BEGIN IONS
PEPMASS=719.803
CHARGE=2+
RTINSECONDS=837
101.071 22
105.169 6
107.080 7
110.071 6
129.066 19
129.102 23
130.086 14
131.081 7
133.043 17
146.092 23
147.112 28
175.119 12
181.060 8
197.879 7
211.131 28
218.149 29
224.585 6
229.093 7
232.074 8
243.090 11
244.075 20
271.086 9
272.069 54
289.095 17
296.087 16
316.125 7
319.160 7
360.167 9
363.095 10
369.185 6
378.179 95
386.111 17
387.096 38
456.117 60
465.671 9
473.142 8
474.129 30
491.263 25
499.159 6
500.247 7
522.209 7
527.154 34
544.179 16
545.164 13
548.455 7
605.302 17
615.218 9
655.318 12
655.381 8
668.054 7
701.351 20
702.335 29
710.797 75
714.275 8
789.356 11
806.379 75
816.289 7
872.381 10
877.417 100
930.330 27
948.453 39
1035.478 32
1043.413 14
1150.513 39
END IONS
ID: QC[Carbamidomethyl]DSAASNNIC[Carbamidomethyl]AK - very high
Chemical formula: C54H91N19O23S2; Theoretical neutral mass: 1437.5977 Da; Intensity explained: 70%; Bonds covered: 10 of 12; From protein: Uncharacterized protein LOC116292758 (LOC116292758, A0A6P8HTF7); Order not shown by the fragments: Q1-C2, S7-N8
Peak identities:
101.07: a1
129.10: y1-H2O
130.09: y1-NH3
133.04: imm. C(cam)
147.11: y1
218.15: y2
229.09: int(NN)
232.07: int(C[Carbamidomethyl]A)
271.09: b2-H2O
272.07: b2-NH3
289.10: b2
316.13: int(SNN)
360.17: y3-H2O
363.10: int(C[Carbamidomethyl]DS)
378.18: y3
386.11: b3-H2O
387.10: b3-NH3
473.14: b4-H2O
474.13: b4-NH3
491.26: y4
544.18: b5-H2O
545.16: b5-NH3
605.30: y5
615.22: b6-H2O
710.80: p-H2O^2
789.36: y7-NH3
806.38: y7
816.29: b8-H2O
877.42: y8
930.33: b9-H2O
948.45: y9
1035.48: y10
1043.41: b10-H2O
1150.51: y11

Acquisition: Species: Actinia fragacea. Conditions of this sample: material: nematocysts; extract: SDT buffer protein extract, trypsin digest. Peptides were generated by digestion with trypsin. Acquisition instrument: Q Exactive HF.